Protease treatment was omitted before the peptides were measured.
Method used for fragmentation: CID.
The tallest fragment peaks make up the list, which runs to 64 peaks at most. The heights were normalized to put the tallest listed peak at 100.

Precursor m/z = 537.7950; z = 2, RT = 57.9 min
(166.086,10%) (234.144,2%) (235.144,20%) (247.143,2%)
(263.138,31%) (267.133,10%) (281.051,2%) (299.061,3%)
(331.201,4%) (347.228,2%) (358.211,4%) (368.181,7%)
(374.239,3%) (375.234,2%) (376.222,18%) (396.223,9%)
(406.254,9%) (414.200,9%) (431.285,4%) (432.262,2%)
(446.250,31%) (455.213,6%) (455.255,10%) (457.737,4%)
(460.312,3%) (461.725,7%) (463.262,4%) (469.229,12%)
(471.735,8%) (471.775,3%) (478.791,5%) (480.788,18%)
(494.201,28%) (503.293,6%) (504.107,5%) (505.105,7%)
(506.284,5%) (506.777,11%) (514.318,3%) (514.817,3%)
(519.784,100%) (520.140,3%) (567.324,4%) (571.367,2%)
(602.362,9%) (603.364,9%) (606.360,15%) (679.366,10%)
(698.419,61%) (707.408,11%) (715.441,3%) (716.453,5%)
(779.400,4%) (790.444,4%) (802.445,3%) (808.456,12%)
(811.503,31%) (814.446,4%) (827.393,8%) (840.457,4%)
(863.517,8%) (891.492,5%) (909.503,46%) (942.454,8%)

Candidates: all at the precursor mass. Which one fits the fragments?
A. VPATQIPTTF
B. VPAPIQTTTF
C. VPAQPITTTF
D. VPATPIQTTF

C, that is, VPAQPITTTF.

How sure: 0.99
Ions assigned: 166.086 [y1] | 267.133 [y2] | 368.181 [y3] | 396.223 [b4] | 469.229 [y4] | 606.360 [b6] | 679.366 [y6] | 707.408 [b7] | 790.444 [b8-H2O] | 808.456 [b8] | 891.492 [b9-H2O] | 909.503 [b9]
Probable co-eluting peptide: LPFLVQRTV (2+), giving 358.211 [b3] | 375.234 [y3] | 503.293 [y4] | 602.362 [y5] | 698.419 [b6] | 715.441 [y6]